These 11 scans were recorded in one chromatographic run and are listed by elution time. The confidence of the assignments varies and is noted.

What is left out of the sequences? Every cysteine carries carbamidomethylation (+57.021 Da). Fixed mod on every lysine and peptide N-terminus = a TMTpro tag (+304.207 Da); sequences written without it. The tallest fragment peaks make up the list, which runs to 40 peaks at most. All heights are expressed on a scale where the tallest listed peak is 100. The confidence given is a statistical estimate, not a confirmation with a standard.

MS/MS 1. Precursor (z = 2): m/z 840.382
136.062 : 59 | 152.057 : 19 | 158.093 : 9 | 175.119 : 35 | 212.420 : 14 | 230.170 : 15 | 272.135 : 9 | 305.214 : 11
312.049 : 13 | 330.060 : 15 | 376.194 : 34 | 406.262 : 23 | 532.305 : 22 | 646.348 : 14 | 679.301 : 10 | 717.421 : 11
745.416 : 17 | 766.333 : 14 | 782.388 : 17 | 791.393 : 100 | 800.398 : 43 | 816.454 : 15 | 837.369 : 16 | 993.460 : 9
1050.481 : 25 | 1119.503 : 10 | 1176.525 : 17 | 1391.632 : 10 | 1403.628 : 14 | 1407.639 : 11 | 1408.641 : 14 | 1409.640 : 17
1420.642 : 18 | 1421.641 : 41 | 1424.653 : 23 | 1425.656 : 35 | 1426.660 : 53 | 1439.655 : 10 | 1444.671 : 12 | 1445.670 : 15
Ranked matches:
1. TGS[Phospho]GGVASSSESNR | 99%
Modified residues: phosphorylation on S3
Monoisotopic mass: 1678.7484 Da
Stretches of unproven order: G2-S3, G5-V6, S9-E11, S12-N13
Peaks accounted for: 158.093: y1-NH3; 175.119: y1; 272.135: y2-NH3; 305.214: tag ion; 376.194: y3; 406.262: b1; 532.305: b3-H3PO4; 646.348: b5-H3PO4; 679.301: y6; 745.416: b6-H3PO4; 766.333: y7; 791.393: p-H3PO4^2; 816.454: b7-H3PO4; 837.369: y8; 993.460: y10; 1050.481: y11; 1119.503: y12-H3PO4; 1176.525: y13-H3PO4

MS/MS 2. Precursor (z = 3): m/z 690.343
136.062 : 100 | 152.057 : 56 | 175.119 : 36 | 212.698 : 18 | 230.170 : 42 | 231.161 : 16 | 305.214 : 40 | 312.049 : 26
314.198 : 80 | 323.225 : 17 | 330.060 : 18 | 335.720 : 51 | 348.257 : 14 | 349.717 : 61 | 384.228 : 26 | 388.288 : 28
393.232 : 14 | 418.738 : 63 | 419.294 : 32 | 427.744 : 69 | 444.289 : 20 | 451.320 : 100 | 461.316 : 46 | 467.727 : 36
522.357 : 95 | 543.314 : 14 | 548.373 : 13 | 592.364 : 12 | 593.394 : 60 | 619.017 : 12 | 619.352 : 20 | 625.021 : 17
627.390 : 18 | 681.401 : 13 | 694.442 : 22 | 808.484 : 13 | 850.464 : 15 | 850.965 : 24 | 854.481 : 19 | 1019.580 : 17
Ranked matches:
1. RPS[Phospho]ASS[Phospho]PNNTAAK | 98%
Modified residues: phosphorylation on S3 and phosphorylation on S6
Monoisotopic mass: 2068.0001 Da
Stretches of unproven order: P2-S6, P7-N8
Peaks accounted for: 231.161: b1^2; 305.214: tag ion; 314.198: b3-H3PO4^2; 349.717: b4-H3PO4^2; 393.232: b5-H3PO4^2; 451.320: y1; 461.316: b1; 522.357: y2; 593.394: y3; 627.390: b3-H3PO4; 694.442: y4; 808.484: y5; 1019.580: y7

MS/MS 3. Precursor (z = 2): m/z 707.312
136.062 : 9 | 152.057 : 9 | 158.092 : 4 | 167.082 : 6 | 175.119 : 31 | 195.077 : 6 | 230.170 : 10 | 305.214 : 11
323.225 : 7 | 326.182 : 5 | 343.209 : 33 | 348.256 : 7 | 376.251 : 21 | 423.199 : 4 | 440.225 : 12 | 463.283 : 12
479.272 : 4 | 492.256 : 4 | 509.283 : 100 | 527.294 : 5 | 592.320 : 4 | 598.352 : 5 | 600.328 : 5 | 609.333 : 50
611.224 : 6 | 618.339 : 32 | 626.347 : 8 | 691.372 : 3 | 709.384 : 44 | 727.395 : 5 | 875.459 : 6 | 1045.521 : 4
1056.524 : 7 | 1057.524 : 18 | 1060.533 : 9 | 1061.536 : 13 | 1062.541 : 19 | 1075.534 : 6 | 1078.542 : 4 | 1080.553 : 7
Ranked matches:
1. ASYT[Phospho]PS[Phospho]PAR | 99%
Modified residues: phosphorylation on T4 and phosphorylation on S6
Monoisotopic mass: 1412.6063 Da
Stretches of unproven order: T4-S6, P7-A8
Peaks accounted for: 158.092: y1-NH3; 175.119: y1; 305.214: tag ion; 326.182: y3-NH3; 343.209: y3; 348.256: a1; 376.251: b1; 463.283: b2; 509.283: y5-H3PO4; 598.352: a3; 626.347: b3; 709.384: b4-H3PO4

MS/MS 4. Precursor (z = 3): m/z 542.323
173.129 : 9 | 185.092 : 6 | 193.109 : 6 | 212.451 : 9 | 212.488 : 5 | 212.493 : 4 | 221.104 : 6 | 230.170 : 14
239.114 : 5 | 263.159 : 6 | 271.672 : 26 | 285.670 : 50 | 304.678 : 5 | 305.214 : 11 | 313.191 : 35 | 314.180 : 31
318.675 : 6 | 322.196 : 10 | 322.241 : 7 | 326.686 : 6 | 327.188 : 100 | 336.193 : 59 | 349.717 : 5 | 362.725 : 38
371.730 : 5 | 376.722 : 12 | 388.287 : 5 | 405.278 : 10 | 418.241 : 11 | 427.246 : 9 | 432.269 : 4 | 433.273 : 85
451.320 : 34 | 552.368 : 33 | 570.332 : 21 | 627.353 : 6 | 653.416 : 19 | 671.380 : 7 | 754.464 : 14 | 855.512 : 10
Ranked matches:
1. QHTVTTTTK | 99%
Modified residues: only the fixed ones
Monoisotopic mass: 1623.9441 Da
Stretches of unproven order: none
Peaks accounted for: 221.104: internal HT-H2O; 239.114: internal HT; 285.670: b2^2; 305.214: tag ion; 327.188: b3-H2O^2; 336.193: b3^2; 376.722: b4-H2O^2; 405.278: a1; 427.246: b5-H2O^2; 433.273: b1; 451.320: y1; 552.368: y2; 570.332: b2; 653.416: y3; 671.380: b3; 754.464: y4; 855.512: y5

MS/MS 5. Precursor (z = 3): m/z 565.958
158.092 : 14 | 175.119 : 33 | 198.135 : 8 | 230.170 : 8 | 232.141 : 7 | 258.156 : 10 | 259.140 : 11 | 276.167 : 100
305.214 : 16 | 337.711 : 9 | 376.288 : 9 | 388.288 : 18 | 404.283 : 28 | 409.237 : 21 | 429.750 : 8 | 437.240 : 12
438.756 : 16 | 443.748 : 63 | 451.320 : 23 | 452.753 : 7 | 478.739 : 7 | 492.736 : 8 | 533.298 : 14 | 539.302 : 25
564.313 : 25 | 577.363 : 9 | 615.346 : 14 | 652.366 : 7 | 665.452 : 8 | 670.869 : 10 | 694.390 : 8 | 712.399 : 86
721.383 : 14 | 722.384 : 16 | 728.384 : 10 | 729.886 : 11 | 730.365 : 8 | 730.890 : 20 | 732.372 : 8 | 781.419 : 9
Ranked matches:
1. VCPRS[Phospho]PPLETR | 99%
Modified residues: phosphorylation on S5
Monoisotopic mass: 1694.8500 Da
Stretches of unproven order: P3-R4, P7-E9
Peaks accounted for: 158.092: y1-NH3; 175.119: y1; 258.156: y2-H2O; 259.140: y2-NH3; 276.167: y2; 305.214: tag ion; 376.288: a1; 404.283: b1; 409.237: b4^2; 437.240: internal PPLE; 443.748: b5-H3PO4^2; 492.736: b5^2; 533.298: p-H3PO4^3; 564.313: b2; 615.346: y5; 694.390: y6-H2O; 712.399: y6; 781.419: y7-H3PO4

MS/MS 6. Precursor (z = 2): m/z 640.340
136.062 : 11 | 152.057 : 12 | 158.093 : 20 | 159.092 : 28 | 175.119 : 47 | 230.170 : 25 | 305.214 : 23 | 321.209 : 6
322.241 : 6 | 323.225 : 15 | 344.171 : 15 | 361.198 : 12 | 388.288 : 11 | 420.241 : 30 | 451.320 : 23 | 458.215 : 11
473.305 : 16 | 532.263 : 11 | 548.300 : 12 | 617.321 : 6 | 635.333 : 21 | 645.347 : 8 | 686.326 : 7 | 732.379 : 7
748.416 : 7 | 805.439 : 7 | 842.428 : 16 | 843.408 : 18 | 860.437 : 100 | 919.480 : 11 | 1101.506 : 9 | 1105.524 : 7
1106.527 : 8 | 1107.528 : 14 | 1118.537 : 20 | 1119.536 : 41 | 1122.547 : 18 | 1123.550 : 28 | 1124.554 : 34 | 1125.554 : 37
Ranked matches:
1. DQSLGNWR | 99%
Modified residues: only the fixed ones
Monoisotopic mass: 1278.6641 Da
Stretches of unproven order: none
Peaks accounted for: 158.093: y1-NH3; 159.092: imm. W; 175.119: y1; 305.214: tag ion; 344.171: y2-NH3; 361.198: y2; 420.241: b1; 458.215: y3-NH3; 532.263: y4; 548.300: b2; 617.321: b3-H2O; 635.333: b3; 645.347: y5; 732.379: y6; 748.416: b4; 805.439: b5; 842.428: y7-H2O; 843.408: y7-NH3; 860.437: y7; 919.480: b6

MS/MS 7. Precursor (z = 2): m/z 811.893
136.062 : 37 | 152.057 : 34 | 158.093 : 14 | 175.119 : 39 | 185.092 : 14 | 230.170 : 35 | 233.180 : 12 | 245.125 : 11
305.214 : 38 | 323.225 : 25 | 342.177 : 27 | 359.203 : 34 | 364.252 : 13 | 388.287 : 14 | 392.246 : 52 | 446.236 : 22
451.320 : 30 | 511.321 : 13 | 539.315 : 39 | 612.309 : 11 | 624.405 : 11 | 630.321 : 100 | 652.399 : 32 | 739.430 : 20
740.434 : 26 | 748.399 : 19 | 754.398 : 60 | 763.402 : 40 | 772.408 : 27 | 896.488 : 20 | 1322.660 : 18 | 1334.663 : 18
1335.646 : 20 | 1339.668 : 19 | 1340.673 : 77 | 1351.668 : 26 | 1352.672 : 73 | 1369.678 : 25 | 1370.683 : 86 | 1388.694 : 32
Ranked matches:
1. SFISSS[Phospho]PSSPSR | 80%
2. SFISS[Phospho]SPSSPSR | 20%
Peaks accounted for for the leading candidate: 158.093: y1-NH3; 175.119: y1; 245.125: y2-NH3; 305.214: tag ion; 342.177: y3-NH3; 359.203: y3; 364.252: a1; 392.246: b1; 446.236: y4; 511.321: a2; 539.315: b2; 612.309: y6-H2O; 624.405: a3; 630.321: y6; 652.399: b3; 739.430: b4

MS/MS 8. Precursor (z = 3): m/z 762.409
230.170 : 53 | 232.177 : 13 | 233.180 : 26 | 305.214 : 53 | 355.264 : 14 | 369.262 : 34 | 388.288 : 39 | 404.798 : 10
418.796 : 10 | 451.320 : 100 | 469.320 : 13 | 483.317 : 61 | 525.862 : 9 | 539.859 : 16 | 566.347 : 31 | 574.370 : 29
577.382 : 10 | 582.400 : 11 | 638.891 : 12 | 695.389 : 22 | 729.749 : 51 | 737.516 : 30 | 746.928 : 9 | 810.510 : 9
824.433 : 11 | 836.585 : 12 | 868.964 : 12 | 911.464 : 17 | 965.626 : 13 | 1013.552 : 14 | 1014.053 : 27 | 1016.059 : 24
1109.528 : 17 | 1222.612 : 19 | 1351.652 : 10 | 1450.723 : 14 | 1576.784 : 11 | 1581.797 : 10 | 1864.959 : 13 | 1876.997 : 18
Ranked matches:
1. KVELS[Phospho]ESEEDK | 99%
Modified residues: phosphorylation on S5
Monoisotopic mass: 2284.2021 Da
Stretches of unproven order: S5-E6
Peaks accounted for: 305.214: tag ion; 369.262: b1^2; 418.796: b2^2; 451.320: y1; 483.317: b3^2; 539.859: b4^2; 566.347: y2; 574.370: b5-H3PO4^2; 638.891: b6-H3PO4^2; 695.389: y3; 729.749: p-H3PO4^3; 737.516: b1; 746.928: b8-H3PO4^2; 824.433: y4; 836.585: b2; 868.964: b10-H3PO4^2; 911.464: y5; 965.626: b3; 1109.528: y7-H3PO4; 1222.612: y8-H3PO4; 1351.652: y9-H3PO4; 1450.723: y10-H3PO4

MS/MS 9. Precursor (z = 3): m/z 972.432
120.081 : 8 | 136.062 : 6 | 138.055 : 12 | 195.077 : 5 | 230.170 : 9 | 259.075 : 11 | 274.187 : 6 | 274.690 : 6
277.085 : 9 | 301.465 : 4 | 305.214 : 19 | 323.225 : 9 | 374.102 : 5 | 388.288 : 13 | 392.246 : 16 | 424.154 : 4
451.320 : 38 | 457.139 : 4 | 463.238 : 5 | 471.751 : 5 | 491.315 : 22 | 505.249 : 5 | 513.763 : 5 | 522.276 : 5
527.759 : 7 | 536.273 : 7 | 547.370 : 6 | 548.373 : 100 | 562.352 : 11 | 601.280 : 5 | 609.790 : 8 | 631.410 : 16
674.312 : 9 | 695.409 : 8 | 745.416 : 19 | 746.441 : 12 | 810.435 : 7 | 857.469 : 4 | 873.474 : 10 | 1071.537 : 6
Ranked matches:
1. SVAS[Phospho]NQS[Phospho]EMEYSSLQDM[Oxidation]PK | 35%
2. SVAS[Phospho]NQSEMEYSS[Phospho]LQDM[Oxidation]PK | 20%
3. SVAS[Phospho]NQSEMEYS[Phospho]SLQDM[Oxidation]PK | 20%
4. SVAS[Phospho]NQSEMEY[Phospho]SSLQDM[Oxidation]PK | 10%
Peaks accounted for for the leading candidate: 274.690: y2^2; 305.214: tag ion; 392.246: b1; 424.154: internal MEY; 451.320: y1; 491.315: b2; 548.373: y2; 562.352: b3; 631.410: y3-CH4SO; 695.409: y3; 745.416: b5-H3PO4; 746.441: y4-CH4SO; 810.435: y4; 873.474: b6-H3PO4

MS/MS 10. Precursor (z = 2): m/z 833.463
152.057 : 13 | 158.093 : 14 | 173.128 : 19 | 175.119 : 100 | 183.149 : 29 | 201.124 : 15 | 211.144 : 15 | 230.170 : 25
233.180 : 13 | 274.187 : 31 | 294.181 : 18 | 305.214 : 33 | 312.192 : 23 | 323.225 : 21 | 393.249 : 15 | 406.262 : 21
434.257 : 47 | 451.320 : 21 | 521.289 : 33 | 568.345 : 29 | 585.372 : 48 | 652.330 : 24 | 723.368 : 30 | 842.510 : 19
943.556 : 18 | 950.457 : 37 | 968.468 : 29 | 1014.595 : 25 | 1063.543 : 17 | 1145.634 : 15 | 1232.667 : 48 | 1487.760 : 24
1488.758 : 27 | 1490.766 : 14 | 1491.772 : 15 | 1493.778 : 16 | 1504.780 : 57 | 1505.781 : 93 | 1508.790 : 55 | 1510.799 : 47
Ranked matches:
1. ESMATGSIPITVR | 99%
Modified residues: only the fixed ones
Monoisotopic mass: 1664.9092 Da
Stretches of unproven order: P9-T11
Peaks accounted for: 158.093: y1-NH3; 173.128: internal SI-CO; 175.119: y1; 183.149: internal IP-CO; 201.124: internal SI; 211.144: internal IP; 274.187: y2; 294.181: internal PIT-H2O; 305.214: tag ion; 312.192: internal PIT; 393.249: y7^2; 406.262: a1; 434.257: b1; 521.289: b2; 568.345: y5-NH3; 585.372: y5; 652.330: b3; 723.368: b4; 842.510: y8; 943.556: y9; 950.457: b7-H2O; 968.468: b7; 1014.595: y10; 1063.543: b8-H2O; 1145.634: y11; 1232.667: y12

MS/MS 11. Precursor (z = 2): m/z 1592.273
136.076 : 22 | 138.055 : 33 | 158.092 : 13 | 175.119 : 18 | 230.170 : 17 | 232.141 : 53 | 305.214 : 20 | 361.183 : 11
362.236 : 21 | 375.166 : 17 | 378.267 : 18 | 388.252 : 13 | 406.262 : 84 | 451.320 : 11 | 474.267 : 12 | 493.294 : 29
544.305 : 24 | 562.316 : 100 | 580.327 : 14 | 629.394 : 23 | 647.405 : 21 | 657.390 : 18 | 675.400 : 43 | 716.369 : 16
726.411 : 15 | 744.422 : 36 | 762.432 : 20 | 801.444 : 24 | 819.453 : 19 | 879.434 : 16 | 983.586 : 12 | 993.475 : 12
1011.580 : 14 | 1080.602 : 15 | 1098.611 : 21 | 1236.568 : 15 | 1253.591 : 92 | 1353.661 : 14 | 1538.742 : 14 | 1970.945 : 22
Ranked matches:
1. TSSIS[Phospho]GPLSPAYTGQVPYNYNQLEGR | 55%
2. TSS[Phospho]ISGPLSPAYTGQVPYNYNQLEGR | 30%
3. TSSISGPLS[Phospho]PAYTGQVPYNYNQLEGR | 10%
Peaks accounted for for the leading candidate: 136.076: imm. Y; 158.092: y1-NH3; 175.119: y1; 232.141: y2; 305.214: tag ion; 361.183: y3; 375.166: internal PYN; 378.267: a1; 406.262: b1; 474.267: y4; 493.294: b2; 562.316: b3-H2O; 580.327: b3; 675.400: b4-H2O; 716.369: y6; 762.432: b5-H3PO4; 819.453: b6-H3PO4; 879.434: y7; 993.475: y8; 1236.568: y10-NH3; 1253.591: y10

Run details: The sample originates from Mus musculus. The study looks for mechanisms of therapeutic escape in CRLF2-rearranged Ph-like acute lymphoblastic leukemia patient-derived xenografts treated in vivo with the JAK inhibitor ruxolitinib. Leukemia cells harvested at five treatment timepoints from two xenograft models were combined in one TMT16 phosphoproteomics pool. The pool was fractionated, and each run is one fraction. Recorded for this sample: run type: fraction series; material: leukemia cells from xenograft; health: CRLF2-rearranged Ph-like B-cell acute lymphoblastic leukemia; treatment: ruxolitinib in vivo; extract: TiO2 phosphopeptide enrichment; mixed channels: ruxolitinib 0, 3, 7, 28, 56 days in two xenograft models; fraction: 15. Protease: trypsin. The fragmentation method was HCD, and the measurements were made on Q Exactive HF.